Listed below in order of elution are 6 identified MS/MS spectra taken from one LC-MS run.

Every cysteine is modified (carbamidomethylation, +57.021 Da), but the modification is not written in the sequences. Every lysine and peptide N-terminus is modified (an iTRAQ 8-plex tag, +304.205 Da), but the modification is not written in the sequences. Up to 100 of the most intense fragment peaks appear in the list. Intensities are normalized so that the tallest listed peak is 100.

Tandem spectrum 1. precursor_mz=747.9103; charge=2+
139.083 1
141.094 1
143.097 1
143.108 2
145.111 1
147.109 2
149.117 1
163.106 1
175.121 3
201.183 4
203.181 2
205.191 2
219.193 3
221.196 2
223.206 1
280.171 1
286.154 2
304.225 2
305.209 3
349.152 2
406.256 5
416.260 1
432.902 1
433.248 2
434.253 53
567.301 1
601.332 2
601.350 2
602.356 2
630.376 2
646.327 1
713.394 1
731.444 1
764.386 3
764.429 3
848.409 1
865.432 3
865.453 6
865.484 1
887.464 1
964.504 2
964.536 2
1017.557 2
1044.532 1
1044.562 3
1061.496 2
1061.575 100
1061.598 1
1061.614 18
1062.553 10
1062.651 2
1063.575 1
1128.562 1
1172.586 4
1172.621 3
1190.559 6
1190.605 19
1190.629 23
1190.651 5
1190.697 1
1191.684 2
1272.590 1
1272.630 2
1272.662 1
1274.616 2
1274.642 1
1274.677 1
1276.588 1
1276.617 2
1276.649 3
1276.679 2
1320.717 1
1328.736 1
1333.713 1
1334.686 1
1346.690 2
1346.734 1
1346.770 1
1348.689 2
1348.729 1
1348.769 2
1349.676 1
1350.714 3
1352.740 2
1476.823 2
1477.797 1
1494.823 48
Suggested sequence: EPVTYGQLQR (confident)
Calculated mass: 1493.8145 Da
Cleavages seen: 6 of 9
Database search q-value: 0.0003
Taxon: Felis catus
Fragment annotation:
- 1061.575: y9
- 434.253: b1
- 1494.823: precursor
- 1062.553: b7-NH3
- 865.453: y7
- 406.256: a1
- 175.121: y1
- 1044.562: y9-NH3
- 964.536: y8
- 286.154: y2-NH3
- 601.350: y5
- 630.376: b3
- 349.152: YGQ internal
- 416.260: y3
- 848.409: y7-NH3
- 1320.717: b9

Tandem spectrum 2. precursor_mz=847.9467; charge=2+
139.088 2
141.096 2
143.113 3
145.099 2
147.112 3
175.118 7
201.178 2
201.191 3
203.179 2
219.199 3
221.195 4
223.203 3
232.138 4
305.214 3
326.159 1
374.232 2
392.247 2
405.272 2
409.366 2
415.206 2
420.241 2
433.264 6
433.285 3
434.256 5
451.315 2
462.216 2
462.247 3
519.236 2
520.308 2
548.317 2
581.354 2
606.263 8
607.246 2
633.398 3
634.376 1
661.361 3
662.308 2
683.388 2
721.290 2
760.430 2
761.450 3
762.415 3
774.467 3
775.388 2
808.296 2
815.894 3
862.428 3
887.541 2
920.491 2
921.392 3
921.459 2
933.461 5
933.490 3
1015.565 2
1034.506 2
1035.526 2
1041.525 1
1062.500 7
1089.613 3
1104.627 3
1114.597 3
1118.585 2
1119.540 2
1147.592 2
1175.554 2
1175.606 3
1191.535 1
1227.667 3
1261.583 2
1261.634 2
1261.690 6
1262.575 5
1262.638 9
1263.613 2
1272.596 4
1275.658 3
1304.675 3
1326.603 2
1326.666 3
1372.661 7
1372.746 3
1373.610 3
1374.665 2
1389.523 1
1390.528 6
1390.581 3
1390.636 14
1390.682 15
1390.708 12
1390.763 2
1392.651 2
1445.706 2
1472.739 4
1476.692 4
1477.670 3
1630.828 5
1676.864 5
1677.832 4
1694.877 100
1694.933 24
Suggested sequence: QSLEASLAETEGR (probable)
Calculated mass: 1693.8789 Da
Cleavages seen: 10 of 12
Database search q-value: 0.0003
Fragment annotation:
- 1694.877: precursor
- 1262.638: y12
- 1062.500: y10
- 175.118: y1
- 433.264: b1
- 933.461: y9
- 232.138: y2
- 862.428: y8
- 1104.627: b8
- 633.398: b3
- 305.214: cleaved tag
- 762.415: b4
- 1175.606: y11
- 920.491: b6
- 775.388: y7
- 405.272: a1
- 1015.565: b7-H2O
- 520.308: b2
- 662.308: y6

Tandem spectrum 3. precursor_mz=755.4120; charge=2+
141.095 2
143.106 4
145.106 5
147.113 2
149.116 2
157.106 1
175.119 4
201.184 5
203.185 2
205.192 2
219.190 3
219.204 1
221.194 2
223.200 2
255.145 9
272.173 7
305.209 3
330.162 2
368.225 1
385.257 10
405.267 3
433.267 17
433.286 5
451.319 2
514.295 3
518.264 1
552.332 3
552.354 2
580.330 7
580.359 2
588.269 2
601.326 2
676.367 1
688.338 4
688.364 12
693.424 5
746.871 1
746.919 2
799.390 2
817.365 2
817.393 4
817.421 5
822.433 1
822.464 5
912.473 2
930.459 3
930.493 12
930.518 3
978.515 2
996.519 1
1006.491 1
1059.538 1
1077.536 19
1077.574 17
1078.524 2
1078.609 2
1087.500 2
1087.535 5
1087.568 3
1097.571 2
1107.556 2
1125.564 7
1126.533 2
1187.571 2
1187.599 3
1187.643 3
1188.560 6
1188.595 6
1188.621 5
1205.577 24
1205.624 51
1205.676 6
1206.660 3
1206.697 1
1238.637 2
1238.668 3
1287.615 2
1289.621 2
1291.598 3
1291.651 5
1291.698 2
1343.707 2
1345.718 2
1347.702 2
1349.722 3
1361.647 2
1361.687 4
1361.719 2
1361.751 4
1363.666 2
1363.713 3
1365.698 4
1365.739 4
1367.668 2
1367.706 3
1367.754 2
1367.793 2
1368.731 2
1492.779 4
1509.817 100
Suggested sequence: QFLESSELPR (confident)
Calculated mass: 1508.8142 Da
Cleavages seen: 9 of 9
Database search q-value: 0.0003
Taxon: Felis catus
Fragment annotation:
- 1509.817: precursor
- 433.267: b1
- 1077.574: y9
- 688.364: y6
- 930.493: y8
- 385.257: y3
- 255.145: y2-NH3
- 272.173: y2
- 1125.564: b7
- 580.330: b2
- 822.464: b4
- 693.424: b3
- 817.393: y7
- 175.119: y1
- 1238.668: b8
- 514.295: y4
- 1107.556: b7-H2O
- 601.326: y5
- 552.354: a2
- 799.390: y7-H2O
- 978.515: b6-H2O
- 912.473: y8-H2O
- 1097.571: a7
- 996.519: b6
- 368.225: y3-NH3
- 1059.538: y9-H2O

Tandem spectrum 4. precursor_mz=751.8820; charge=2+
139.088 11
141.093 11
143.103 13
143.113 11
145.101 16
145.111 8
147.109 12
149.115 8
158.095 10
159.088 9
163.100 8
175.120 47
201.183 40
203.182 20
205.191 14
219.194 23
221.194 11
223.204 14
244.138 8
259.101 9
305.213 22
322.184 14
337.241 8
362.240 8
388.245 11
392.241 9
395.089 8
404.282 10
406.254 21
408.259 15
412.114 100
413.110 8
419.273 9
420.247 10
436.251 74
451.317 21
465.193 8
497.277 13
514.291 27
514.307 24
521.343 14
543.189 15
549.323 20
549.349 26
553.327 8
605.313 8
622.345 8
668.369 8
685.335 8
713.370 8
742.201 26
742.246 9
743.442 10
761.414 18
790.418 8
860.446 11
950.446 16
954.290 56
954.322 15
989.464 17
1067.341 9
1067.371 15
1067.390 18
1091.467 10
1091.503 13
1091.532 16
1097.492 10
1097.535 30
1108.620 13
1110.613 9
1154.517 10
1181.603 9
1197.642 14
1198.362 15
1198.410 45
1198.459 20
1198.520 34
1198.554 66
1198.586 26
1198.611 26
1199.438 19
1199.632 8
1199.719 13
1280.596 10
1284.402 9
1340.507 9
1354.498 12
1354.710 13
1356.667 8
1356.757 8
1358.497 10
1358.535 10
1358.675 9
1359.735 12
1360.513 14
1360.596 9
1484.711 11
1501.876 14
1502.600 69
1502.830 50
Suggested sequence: TFCFEPLER (probable)
Calculated mass: 1501.7542 Da
Cleavages seen: 5 of 8
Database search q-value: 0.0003
Taxon: Felis catus
Fragment annotation:
- 175.120: y1
- 514.291: y4
- 305.213: cleaved tag
- 406.254: b1
- 989.464: b5
- 950.446: y7
- 497.277: y4-NH3
- 158.095: y1-NH3
- 1097.492: y8
- 1181.603: b7-H2O
- 713.370: b3
- 553.327: b2
- 790.418: y6

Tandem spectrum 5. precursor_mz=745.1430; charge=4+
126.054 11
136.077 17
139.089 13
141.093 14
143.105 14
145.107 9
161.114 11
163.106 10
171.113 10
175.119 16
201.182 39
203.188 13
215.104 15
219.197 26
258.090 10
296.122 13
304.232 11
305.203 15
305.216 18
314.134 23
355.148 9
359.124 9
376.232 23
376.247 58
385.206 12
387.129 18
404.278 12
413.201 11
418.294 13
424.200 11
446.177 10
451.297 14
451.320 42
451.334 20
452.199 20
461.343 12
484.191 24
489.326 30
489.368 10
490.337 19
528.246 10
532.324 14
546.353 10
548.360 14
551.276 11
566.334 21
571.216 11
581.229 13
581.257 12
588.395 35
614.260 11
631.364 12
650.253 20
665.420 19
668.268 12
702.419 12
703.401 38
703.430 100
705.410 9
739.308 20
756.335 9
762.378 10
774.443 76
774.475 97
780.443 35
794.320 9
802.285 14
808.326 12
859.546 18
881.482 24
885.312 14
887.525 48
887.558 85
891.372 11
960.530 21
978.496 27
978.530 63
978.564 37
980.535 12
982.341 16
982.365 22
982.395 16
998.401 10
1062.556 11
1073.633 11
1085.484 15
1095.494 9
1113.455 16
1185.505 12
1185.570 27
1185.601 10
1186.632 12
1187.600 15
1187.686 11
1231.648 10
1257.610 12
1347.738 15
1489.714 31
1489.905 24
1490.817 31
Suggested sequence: AIVDALPPPCESACTIPTDVDK (confident)
Calculated mass: 2976.5398 Da
Cleavages seen: 11 of 21
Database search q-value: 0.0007
Taxon: Felis catus
Fragment annotation:
- 703.430: b4
- 774.475: b5
- 887.558: b6
- 978.530: y6
- 376.247: b1
- 451.320: y1
- 588.395: b3
- 780.443: y4
- 489.326: b2
- 881.482: y5
- 314.134: PTD internal
- 960.530: y6-H2O
- 452.199: PPPC internal
- 665.420: y3
- 296.122: PTD-H2O internal
- 668.268: PPPCES internal
- 461.343: a2
- 413.201: PTDV internal
- 571.216: PPCES internal
- 1073.633: y7-H2O

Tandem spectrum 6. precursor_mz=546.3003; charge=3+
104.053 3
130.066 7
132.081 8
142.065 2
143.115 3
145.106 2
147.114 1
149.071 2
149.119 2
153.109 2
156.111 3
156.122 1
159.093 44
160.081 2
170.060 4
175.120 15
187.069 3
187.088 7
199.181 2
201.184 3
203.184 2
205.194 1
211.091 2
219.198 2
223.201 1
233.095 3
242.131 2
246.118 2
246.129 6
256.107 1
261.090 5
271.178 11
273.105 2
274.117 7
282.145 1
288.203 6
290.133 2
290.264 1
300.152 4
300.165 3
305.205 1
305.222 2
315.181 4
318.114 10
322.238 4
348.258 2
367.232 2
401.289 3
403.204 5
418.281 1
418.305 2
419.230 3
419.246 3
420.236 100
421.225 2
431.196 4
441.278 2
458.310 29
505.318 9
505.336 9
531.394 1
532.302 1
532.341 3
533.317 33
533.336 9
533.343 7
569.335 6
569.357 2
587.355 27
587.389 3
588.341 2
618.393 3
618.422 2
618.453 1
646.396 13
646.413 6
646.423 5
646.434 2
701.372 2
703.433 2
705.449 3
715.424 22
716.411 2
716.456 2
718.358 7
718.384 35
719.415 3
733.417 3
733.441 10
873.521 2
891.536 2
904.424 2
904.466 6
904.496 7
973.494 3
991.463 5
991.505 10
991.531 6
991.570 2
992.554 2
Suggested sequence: DLLSWMEGIIR (confident)
Calculated mass: 1635.8961 Da
Cleavages seen: 10 of 10
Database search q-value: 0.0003
Taxon: Felis catus
Fragment annotation:
- 420.236: b1
- 159.093: immonium W
- 718.384: y6
- 533.317: b2
- 458.310: y4
- 587.355: y5
- 715.424: b4-H2O
- 175.120: y1
- 271.178: y2-NH3
- 991.505: y8
- 318.114: MEG internal
- 733.441: b4
- 505.336: a2
- 274.117: SW internal
- 569.335: y5-H2O
- 904.466: y7
- 646.413: b3
- 288.203: y2
- 261.090: ME internal
- 431.196: MEGI internal
- 973.494: y8-H2O
- 233.095: ME-CO internal
- 401.289: y3
- 104.053: immonium M
- 705.449: a4
- 618.422: a3
- 441.278: y4-NH3
- 701.372: y6-NH3
- 256.107: SW-H2O internal

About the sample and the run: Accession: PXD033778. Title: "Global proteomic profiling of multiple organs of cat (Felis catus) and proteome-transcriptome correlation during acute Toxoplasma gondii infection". The sample was sourced from Felis catus. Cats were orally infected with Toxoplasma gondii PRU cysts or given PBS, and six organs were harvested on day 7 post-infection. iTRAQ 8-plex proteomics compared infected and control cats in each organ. Experimental condition: time: 7 days post-infection. Proteolytic enzyme: trypsin. Instrument of acquisition: TripleTOF 5600.